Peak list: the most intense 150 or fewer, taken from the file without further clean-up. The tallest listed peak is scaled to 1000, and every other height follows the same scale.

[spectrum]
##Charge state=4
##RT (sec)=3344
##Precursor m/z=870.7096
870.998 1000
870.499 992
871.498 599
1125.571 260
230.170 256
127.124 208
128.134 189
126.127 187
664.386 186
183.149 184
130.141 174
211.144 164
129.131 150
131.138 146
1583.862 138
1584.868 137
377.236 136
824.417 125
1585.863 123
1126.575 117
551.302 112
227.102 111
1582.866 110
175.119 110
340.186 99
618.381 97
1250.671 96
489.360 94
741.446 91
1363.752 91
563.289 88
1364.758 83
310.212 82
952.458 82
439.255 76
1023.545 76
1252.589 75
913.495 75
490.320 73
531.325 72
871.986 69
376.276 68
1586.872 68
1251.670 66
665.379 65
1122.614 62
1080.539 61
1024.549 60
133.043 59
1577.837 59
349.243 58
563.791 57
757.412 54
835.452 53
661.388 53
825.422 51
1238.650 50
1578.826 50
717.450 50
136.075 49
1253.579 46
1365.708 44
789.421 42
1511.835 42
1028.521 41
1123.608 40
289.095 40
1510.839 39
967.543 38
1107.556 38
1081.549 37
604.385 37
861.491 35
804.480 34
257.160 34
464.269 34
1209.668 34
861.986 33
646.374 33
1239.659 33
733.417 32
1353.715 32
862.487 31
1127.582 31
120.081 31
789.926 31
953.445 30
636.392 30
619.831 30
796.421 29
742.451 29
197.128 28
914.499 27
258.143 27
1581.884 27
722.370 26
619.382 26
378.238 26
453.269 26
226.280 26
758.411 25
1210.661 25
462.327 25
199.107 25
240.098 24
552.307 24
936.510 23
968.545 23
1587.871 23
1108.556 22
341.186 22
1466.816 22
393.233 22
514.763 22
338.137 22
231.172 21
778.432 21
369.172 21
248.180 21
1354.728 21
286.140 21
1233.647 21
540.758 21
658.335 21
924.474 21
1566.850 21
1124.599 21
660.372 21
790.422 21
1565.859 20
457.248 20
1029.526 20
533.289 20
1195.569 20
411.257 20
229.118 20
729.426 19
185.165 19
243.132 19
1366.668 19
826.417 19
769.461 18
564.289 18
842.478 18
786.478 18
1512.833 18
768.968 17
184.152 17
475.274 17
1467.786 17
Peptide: (tmt)-YASIC(cam)QQN(deam)GIVPIVEPEILPDGDHDLK(tmt)
Assignment confidence: near certain
Intensity explained: 38%; Backbone bonds with an ion: 17 of 26; Neutral mass: 3478.809 Da; Stretches of unproven order: I10-E15, P16-I18, G22-D23
Ions assigned:
376.28  y1
489.36  y2
604.39  y3
741.45  y4
913.50  y6
457.25  y6(2+)
1028.52  y7
514.76  y7(2+)
1125.57  y8
563.29  y8(2+)
1238.65  y9
619.83  y9(2+)
1577.84  y12
789.42  y12(2+)
393.23  b1
464.27  b2
551.30  b3
664.39  b4
824.42  b5
1080.54  b7
1195.57  b8
1252.59  b9
1107.56  y8-H2O
533.29  b3-H2O
646.37  b4-H2O
636.39  a4
796.42  a5
286.14  N(deam)GI internal
310.21  IVP internal
340.19  PEI internal
439.26  PIVE internal
453.27  PEIL internal
133.04  Imm-C(cam)
136.08  Imm-Y
230.17  tag ion
126.13  reporter ion
127.12  reporter ion
128.13  reporter ion
129.13  reporter ion
130.14  reporter ion
131.14  reporter ion
231.17  tag ion 13C
341.19  PEI internal 13C
552.31  b3 13C
563.79  y8(2+) 13C
564.29  y8(2+) 13C2
742.45  y4 13C
789.93  y12(2+) 13C
790.42  y12(2+) 13C2
825.42  b5 13C
914.50  y6 13C
1029.53  y7 13C
1081.55  b7 13C
1108.56  y8-H2O 13C
1126.58  y8 13C
1127.58  y8 13C2
1239.66  y9 13C

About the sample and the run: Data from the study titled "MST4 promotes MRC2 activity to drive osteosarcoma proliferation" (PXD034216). The origin of the sample is Homo sapiens. Experimental condition: strain: SaOS-2; material: osteosarcoma cells; tmt mix: MST4 overexpression and empty vector control, three replicates each. Proteins were cut into peptides with trypsin. Fragmentation was carried out by HCD, with Orbitrap Fusion as the instrument.